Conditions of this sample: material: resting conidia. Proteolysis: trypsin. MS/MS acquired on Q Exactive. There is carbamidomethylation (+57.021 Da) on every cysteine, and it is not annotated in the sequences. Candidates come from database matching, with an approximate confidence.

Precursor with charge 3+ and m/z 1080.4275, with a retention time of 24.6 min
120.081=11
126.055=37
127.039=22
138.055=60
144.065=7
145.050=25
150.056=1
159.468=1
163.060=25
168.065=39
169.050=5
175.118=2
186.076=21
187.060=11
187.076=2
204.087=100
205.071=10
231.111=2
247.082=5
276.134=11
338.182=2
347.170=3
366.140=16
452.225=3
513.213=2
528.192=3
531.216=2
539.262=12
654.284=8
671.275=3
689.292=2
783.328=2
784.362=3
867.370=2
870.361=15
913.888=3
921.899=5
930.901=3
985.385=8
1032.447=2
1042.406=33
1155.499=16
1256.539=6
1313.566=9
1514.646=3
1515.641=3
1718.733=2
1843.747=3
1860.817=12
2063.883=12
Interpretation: GAFASN[Glycan:HexNAc2Hex6]GTLGDSEDSNYR - 90%
PTMs: an N-glycan of composition HexNAc2Hex6 on N6
Elemental formula: C128H199N25O72
Precursor mass error: -2.2 ppm
Matched intensity: 71%
Cleavages seen: 14 of 17
Source protein: Glutaminase GtaA (AFUA_3G07030, Q4WWT9)
Protein positions: 231-248
Order not shown by the fragments: G1-F3, S5-N6
Ions assigned: 204.087: oxonium HexNAc | 138.055: oxonium HexNAc fragment | 168.065: oxonium HexNAc-2H2O | 1042.406: y9 | 186.076: oxonium HexNAc-H2O | 1155.499: y10 | 366.140: oxonium HexHexNAc | 870.361: y7 | 539.262: y4 | 2063.883: Y1 | 1860.817: Y0 | 120.081: F immonium | 276.134: b3 | 1313.566: y12 | 985.385: y8 | 654.284: y5 | 144.065: oxonium HexNAc fragment | 1256.539: y11 | 1515.641: y14 iso1 | 452.225: y3 | 930.901: Y0++ | 528.192: oxonium Hex2HexNAc | 1514.646: y14 | 347.170: b4 | 1032.447: Y1++ | 783.328: y6 | 689.292: b8-NH3 | 175.118: y1 | 338.182: y2 | 531.216: b6-NH3